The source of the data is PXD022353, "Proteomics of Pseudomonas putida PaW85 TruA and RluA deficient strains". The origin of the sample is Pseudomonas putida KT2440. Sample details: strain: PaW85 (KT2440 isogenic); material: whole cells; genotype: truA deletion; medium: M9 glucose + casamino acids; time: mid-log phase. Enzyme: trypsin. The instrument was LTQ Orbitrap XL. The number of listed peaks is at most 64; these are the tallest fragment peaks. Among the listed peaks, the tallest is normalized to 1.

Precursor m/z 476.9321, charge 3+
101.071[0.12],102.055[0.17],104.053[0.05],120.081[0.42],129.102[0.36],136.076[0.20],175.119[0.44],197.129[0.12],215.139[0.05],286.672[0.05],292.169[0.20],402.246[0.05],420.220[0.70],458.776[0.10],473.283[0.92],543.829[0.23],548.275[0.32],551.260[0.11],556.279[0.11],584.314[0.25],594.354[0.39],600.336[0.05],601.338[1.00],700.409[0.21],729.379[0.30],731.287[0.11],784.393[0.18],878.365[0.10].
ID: GAKETLEVQAQVR 99%
Formula: C60H105N19O21; Calculated monoisotopic mass: 1427.7732 Da; Precursor error: +0.9 ppm; Bond coverage: 6 of 12; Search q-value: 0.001; From protein: Transporter (PP_2380, Q88KB0); Position in protein: 131-143; Protein's organism: Pseudomonas putida; Measured neutral mass: 1427.774 Da
Marked peaks: 175.12 -> y1; 402.25 -> y3; 473.28 -> y4; 601.34 -> y5; 700.41 -> y6; 600.34 -> b6; 729.38 -> b7; 584.31 -> y5-NH3; 120.08 -> b3-H2O++; 101.07 -> a2; 197.13 -> internal TL-H2O; 215.14 -> internal TL; 102.06 -> imm(E)